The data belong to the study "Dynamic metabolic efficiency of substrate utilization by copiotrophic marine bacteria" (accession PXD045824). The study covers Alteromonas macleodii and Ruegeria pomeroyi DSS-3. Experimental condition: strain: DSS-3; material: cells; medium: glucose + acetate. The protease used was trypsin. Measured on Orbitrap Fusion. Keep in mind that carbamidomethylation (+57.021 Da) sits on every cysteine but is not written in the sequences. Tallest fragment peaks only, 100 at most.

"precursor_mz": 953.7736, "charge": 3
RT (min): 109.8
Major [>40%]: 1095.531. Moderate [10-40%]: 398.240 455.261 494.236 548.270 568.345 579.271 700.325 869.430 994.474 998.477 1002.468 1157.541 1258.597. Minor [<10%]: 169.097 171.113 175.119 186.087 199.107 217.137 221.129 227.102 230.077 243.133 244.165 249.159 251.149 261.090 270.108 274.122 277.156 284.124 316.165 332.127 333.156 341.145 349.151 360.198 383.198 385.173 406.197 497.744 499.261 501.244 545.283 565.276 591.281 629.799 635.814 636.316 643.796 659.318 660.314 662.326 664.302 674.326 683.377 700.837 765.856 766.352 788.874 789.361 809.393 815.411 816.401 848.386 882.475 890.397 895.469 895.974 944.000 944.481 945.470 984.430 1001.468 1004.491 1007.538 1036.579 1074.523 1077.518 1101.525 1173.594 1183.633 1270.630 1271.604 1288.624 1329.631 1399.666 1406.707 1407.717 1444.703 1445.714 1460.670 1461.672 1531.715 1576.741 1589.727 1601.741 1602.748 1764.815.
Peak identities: y2 +PK 244.165, y4 +PG 398.240, y5 +G 455.261, y6 +L 568.345, y7 +D 683.377, y9 +GE 869.430, y10 +E 998.477, y11 +P 1095.531, y11^2+ 548.270, y12 +Y 1258.597, y12^2+ 629.799, y13 +A 1329.631, y14 +M 1460.670, y15 +E 1589.727, b2 +LH 251.149, b4 +DQ 494.236, b6 +PA 662.326, b7 +F 809.393, b9 +GQ 994.474, b9^2+ 497.744, b10 +Y 1157.541, b10^2+ 579.271, b11 +I 1270.630, b11^2+ 635.814, b12 +E 1399.666, b13^2+ +M 765.856, b14 +A 1601.741, b15 +Y 1764.815, y11-H2O 1077.518, internal-PA 169.097, internal-LG 171.113, internal-GQ 186.087, internal-PE-CO 199.107, internal-PE 227.102, internal-IE 243.133, internal-YI-CO 249.159, internal-EM 261.090, internal-YI 277.156, internal-PEG 284.124, internal-PAF 316.165, internal-EMA 332.127, internal-FGQ 333.156, internal-DQP 341.145, internal-GQY 349.151, internal-YIE 406.197, internal-PAFGQ 501.244, b11^2+ M+1 636.316, b13^2+ M+1 766.352, y14 M+1 1461.672, b14 M+1 1602.748
Rank 1: LHDQPAFGQYIEMAYPEGEDLGPGPK (90%)
Mods: none
Formula: C129H187N31O41S
Calculated monoisotopic mass: 2858.3221 Da
Mass error: -8.1 ppm
Intensity explained: 65%
Bond coverage: 18 of 25
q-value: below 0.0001
Protein match: Thioesterase family protein (SPO0880, Q5LV22)
Species: Ruegeria pomeroyi
Precursor neutral mass: 2858.299 Da
Stretches of unproven order: L1-H2, D3-Q4, P5-A6, G8-Q9, G18-E19, P23-G24, P25-K26
Likely also present: MISMGVDGLITDEPAMAR, 2+, precursor 953.96. Ions: y1 175.119, y5 545.283, y6 674.326, y7 789.361, y11 1173.594, y12 1288.624, y14 1444.703